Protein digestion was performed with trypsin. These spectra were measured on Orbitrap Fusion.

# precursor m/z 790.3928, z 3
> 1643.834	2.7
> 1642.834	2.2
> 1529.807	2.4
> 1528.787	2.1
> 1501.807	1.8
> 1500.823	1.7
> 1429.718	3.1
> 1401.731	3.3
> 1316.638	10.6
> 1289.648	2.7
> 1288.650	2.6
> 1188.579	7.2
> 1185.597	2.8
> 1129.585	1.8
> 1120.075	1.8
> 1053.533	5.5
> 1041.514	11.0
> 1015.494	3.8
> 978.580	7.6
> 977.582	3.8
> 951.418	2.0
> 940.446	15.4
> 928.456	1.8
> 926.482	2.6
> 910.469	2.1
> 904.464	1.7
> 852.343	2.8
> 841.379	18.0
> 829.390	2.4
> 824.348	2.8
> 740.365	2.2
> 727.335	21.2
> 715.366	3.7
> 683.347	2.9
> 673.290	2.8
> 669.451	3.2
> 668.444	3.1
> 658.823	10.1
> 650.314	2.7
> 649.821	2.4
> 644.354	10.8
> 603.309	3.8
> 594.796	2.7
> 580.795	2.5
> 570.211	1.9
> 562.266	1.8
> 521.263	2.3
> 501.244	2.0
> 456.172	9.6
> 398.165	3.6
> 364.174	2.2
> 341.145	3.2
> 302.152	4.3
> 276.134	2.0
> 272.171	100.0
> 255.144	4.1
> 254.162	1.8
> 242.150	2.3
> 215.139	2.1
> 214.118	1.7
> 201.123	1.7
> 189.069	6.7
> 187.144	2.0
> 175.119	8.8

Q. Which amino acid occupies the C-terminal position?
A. Arginine, symbol R.

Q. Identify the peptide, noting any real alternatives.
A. {"MGLSVRPGQDFQIVNPENDPR": "almost certain"}

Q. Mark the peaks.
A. 272.17: y2 | 727.34: y6 | 841.38: y7 | 940.45: y8 | 1041.51: b10 | 644.35: b6 | 1316.64: b12 | 658.82: b12(2+) | 456.17: internal-PEND | 175.12: y1 | 1188.58: b11 | 189.07: b2 | 1053.53: y9 | 302.15: b3 | 255.14: y2-NH3 | 715.37: b13(2+) | 398.17: internal-PGQD | 1401.73: a13 | 341.15: internal-NPE | 1429.72: b13 | 824.35: y7-NH3 | 673.29: internal-PGQDFQ | 650.31: b12-NH3(2+) | 1643.83: b15 M+1 | 1289.65: a12 M+1 | 594.80: b11(2+) | 1288.65: a12 | 926.48: b9 | 649.82: b12-H2O(2+) | 242.15: internal-QI | 521.26: b10(2+) | 364.17: y6(2+) | 1642.83: b15 | 1528.79: b14 | 501.24: y4 | 276.13: internal-FQ | 254.16: y2-H2O | 201.12: internal-LS | 214.12: internal-VN

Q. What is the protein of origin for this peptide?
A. Malate dehydrogenase (SPO2932, Q5LPB6, Ruegeria pomeroyi), residues 487 to 507.

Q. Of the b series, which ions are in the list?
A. b2, b3, b6, b9, b10, b11, b12, b13, b14 and b15.

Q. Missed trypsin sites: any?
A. No missed cleavages.

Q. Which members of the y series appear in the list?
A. y1, y2, y4, y6, y7, y8 and y9.